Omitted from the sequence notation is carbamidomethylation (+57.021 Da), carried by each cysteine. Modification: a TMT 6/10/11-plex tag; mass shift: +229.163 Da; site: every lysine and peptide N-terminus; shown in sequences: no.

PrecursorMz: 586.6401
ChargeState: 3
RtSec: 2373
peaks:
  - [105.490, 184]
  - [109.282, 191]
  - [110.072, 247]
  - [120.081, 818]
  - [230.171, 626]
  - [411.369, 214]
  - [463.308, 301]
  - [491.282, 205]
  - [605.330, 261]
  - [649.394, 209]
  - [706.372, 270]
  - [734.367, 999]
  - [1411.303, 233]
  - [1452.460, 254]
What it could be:
#1 NFNEVAFDESK | 0.90
PTMs: only the fixed ones; Backbone bonds with an ion: 4 of 10; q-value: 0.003; Protein's organism: Danio rerio
Assignments:
Imm-F: 120.081
cleaved tag: 230.171
y2: 463.308
b2: 491.282
b3: 605.330
a4: 706.372
b4: 734.367

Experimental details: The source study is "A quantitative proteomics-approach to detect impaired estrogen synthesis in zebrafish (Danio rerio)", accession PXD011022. The sample derives from Danio rerio. The proteins were cleaved with trypsin. Note that the instrument was Q Exactive.